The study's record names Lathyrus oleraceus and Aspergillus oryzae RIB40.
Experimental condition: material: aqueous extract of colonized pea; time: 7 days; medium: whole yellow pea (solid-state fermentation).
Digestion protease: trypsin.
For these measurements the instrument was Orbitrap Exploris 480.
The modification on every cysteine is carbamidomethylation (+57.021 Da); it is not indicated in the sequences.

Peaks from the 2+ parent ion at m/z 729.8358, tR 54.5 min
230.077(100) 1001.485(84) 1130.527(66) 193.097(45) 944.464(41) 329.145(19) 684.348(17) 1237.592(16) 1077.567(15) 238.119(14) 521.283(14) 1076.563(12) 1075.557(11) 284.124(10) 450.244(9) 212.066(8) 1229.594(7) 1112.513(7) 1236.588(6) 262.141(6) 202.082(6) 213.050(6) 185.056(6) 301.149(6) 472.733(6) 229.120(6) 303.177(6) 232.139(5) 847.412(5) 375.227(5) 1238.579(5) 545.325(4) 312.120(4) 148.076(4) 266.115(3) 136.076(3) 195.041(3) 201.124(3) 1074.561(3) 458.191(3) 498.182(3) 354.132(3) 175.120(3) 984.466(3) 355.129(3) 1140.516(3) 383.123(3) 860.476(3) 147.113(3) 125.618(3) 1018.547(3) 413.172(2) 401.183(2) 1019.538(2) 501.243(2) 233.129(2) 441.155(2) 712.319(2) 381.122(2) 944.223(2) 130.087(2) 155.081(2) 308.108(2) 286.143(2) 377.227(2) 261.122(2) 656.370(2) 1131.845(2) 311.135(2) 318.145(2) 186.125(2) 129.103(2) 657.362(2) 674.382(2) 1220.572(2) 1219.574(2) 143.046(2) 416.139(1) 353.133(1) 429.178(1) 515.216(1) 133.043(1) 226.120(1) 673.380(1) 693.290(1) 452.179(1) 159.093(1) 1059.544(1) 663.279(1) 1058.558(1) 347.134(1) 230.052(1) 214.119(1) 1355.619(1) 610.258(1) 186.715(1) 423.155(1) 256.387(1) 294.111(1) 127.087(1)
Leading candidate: DNVEGPYYAFAGR
Posterior probability: 99%
Formula: C66H91N17O21
Theoretical neutral mass: 1457.6575 Da
Precursor mass error: -0.3 ppm
Share of listed intensity explained: 67%
Bond coverage: 11 of 12
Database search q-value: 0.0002
Protein match: Carboxypeptidase (AO090103000026, Q2TZ11)
Observed mass: 1457.657 Da
Order not shown by the fragments: D1-N2
Matched peaks:
127.087  int. GP-CO
136.076  immonium Y
155.081  int. GP
175.120  y(1)
186.125  int. NV-CO
201.124  int. VE-CO
202.082  a(2)
212.066  b(2)-H2O
213.050  b(2)-NH3
214.119  int. NV
229.120  int. VE
230.077  b(2)
232.139  y(2)
233.129  int. PY-CO
261.122  int. PY
266.115  int. EGP-H2O
284.124  int. EGP
301.149  a(3)
303.177  y(3)
311.135  b(3)-H2O
312.120  b(3)-NH3
318.145  int. GPY
329.145  b(3)
441.155  b(4)-NH3
450.244  y(4)
458.191  b(4)
472.733  y(8) 2+
498.182  b(5)-NH3
501.243  y(9) 2+
515.216  b(5)
521.283  y(5)
684.348  y(6)
847.412  y(7)
944.464  y(8)
984.466  y(9)-NH3
1001.485  y(9)
1112.513  y(10)-H2O
1130.527  y(10)
1229.594  y(11)